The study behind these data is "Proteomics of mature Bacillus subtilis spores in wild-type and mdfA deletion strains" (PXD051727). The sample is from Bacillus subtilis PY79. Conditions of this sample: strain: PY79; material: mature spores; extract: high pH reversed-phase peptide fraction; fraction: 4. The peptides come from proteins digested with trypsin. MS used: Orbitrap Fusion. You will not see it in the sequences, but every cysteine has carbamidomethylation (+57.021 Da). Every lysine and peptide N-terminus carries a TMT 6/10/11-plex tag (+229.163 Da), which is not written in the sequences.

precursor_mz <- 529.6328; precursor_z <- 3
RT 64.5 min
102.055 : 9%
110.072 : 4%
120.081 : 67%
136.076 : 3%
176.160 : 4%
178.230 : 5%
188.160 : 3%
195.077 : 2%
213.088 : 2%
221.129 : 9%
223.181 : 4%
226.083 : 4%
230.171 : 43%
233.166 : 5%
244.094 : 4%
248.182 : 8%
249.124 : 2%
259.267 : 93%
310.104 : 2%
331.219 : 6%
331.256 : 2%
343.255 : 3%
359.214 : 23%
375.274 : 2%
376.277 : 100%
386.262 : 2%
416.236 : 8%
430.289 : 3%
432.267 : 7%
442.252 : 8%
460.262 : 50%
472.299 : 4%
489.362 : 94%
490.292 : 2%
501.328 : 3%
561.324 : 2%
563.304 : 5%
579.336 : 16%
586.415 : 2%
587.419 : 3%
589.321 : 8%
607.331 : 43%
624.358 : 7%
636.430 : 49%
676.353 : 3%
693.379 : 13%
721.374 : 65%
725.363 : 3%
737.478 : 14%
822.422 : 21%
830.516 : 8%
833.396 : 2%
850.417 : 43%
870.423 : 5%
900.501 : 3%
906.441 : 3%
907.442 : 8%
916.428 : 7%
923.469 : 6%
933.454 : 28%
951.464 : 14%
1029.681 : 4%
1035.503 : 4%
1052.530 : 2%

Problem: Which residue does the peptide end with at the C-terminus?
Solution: It is lysine (K).

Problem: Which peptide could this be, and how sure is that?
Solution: ETFNETFLK
Assignment confidence: secure, 99%

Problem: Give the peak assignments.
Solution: y1 = 376.277 | y2 = 489.362 | immonium F = 120.081 | b4 = 721.374 | b2 = 460.262 | y3 = 636.430 | b3 = 607.331 | cleaved tag = 230.171 | b5 = 850.417 | b6-H2O = 933.454 | b1 = 359.214 | a5 = 822.422 | a3 = 579.336 | b6 = 951.464 | y4 = 737.478 | a4 = 693.379 | immonium E = 102.055 | int. TF-CO = 221.129 | b2-H2O = 442.252 | b3-H2O = 589.321 | a2 = 432.267 | a6 = 923.469 | a1 = 331.219 | int. NE = 244.094 | int. NE-H2O = 226.083 | b5-NH3 = 833.396 | int. TF = 249.124